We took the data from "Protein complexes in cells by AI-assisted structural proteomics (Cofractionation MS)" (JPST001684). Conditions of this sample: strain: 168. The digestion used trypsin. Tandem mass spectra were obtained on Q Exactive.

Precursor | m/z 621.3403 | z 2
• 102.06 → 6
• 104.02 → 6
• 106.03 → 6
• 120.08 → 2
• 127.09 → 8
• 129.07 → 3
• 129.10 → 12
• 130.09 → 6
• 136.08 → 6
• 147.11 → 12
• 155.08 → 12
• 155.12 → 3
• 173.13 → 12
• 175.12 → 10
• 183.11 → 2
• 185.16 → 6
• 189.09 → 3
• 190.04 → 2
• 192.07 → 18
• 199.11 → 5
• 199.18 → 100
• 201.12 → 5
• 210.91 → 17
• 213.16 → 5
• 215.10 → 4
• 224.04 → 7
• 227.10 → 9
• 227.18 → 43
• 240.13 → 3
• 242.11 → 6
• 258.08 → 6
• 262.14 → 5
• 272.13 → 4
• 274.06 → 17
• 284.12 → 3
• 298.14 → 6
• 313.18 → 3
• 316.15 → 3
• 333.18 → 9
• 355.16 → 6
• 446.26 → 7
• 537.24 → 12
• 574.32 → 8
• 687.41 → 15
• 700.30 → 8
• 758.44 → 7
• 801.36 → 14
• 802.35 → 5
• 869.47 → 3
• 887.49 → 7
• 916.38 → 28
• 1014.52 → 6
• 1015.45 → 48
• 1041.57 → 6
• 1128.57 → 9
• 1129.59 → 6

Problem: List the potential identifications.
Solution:
1) LSGPEAIQIADK (99%)

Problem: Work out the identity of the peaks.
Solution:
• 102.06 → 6 Imm-E
• 104.02 → 6 unknown
• 106.03 → 6 unknown
• 120.08 → 2 unknown
• 127.09 → 8 unknown
• 129.07 → 3 unknown
• 129.10 → 12 y1-H2O
• 130.09 → 6 y1-NH3
• 136.08 → 6 unknown
• 147.11 → 12 y1
• 155.08 → 12 unknown
• 155.12 → 3 unknown
• 173.13 → 12 a2
• 175.12 → 10 unknown
• 183.11 → 2 b2-H2O
• 185.16 → 6 unknown
• 189.09 → 3 unknown
• 190.04 → 2 unknown
• 192.07 → 18 unknown
• 199.11 → 5 unknown
• 199.18 → 100 unknown
• 201.12 → 5 b2
• 210.91 → 17 unknown
• 213.16 → 5 unknown
• 215.10 → 4 unknown
• 224.04 → 7 unknown
• 227.10 → 9 unknown
• 227.18 → 43 unknown
• 240.13 → 3 b3-H2O
• 242.11 → 6 unknown
• 258.08 → 6 unknown
• 262.14 → 5 y2
• 272.13 → 4 unknown
• 274.06 → 17 unknown
• 284.12 → 3 unknown
• 298.14 → 6 unknown
• 313.18 → 3 unknown
• 316.15 → 3 y3-NH3
• 333.18 → 9 y3
• 355.16 → 6 unknown
• 446.26 → 7 y4
• 537.24 → 12 unknown
• 574.32 → 8 y5
• 687.41 → 15 y6
• 700.30 → 8 unknown
• 758.44 → 7 y7
• 801.36 → 14 unknown
• 802.35 → 5 unknown
• 869.47 → 3 y8-H2O
• 887.49 → 7 y8
• 916.38 → 28 unknown
• 1014.52 → 6 unknown
• 1015.45 → 48 unknown
• 1041.57 → 6 unknown
• 1128.57 → 9 unknown
• 1129.59 → 6 unknown

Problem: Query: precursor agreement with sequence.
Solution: A theoretical m/z of 621.3404 puts the error at -0.2 ppm.

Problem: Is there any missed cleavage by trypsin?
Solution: Zero.